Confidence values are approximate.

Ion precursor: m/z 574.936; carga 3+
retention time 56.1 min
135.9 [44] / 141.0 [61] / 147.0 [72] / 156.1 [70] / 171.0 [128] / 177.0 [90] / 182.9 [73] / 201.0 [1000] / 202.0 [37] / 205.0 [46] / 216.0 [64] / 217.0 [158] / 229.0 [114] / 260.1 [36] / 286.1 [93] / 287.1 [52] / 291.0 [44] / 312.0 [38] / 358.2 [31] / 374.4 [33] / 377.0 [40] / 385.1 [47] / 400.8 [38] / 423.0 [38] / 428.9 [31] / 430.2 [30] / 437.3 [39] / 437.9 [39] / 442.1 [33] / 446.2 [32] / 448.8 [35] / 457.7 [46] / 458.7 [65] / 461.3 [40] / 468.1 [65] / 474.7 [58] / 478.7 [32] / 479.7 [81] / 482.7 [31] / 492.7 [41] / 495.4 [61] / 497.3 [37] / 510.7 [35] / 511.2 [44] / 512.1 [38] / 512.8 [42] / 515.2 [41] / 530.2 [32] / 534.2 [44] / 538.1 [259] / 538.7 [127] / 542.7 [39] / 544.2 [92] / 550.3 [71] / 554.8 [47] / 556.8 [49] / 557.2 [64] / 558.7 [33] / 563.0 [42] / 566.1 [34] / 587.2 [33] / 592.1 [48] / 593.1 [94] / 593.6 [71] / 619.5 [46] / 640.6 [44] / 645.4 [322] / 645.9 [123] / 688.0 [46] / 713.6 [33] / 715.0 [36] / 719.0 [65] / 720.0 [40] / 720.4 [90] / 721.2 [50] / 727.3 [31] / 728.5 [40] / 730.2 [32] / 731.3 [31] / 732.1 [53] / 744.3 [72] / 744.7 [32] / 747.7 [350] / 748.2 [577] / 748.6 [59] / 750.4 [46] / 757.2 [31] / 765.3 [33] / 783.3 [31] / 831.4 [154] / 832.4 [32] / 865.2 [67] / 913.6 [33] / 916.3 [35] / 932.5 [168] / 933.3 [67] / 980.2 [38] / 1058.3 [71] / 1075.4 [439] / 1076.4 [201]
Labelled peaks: 720.4 -> y6 | 1075.4 -> y9 | 538.1 -> y9^2+ | 645.4 -> y11^2+ | 748.2 -> y13^2+ | 229.0 -> b2 | 286.1 -> b3 | 217.0 -> b4^2+ | 831.4 -> y7-18 | 593.1 -> y10-18^2+ | 201.0 -> a2 | 721.2 -> y6 M+1 | 832.4 -> y7-18 M+1 | 1076.4 -> y9 M+1
Match: DIGFSQPEEKDSNTR
P(correct): 90%
Not ruled out: none
Theoretical neutral mass: 1721.7857 Da
Bond coverage: 5 of 14
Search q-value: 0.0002
From protein: ATP-dependent protease ATPase subunit HslU (hslU, Q0KF69)
Position in protein: 142-156
Taxon: Cupriavidus necator
Measured neutral mass: 1721.786 Da

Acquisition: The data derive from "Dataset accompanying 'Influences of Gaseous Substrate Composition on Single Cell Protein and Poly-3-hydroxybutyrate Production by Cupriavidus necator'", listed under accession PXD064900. Material from Cupriavidus necator H16 was analysed. Experimental condition: strain: H16 (ATCC 17699); material: cell pellet; medium: defined minimal medium DSM 55 modified. Proteolytic enzyme: trypsin. The peptides were measured on Orbitrap Fusion Lumos. Expect fragment mass errors of up to 0.5 m/z.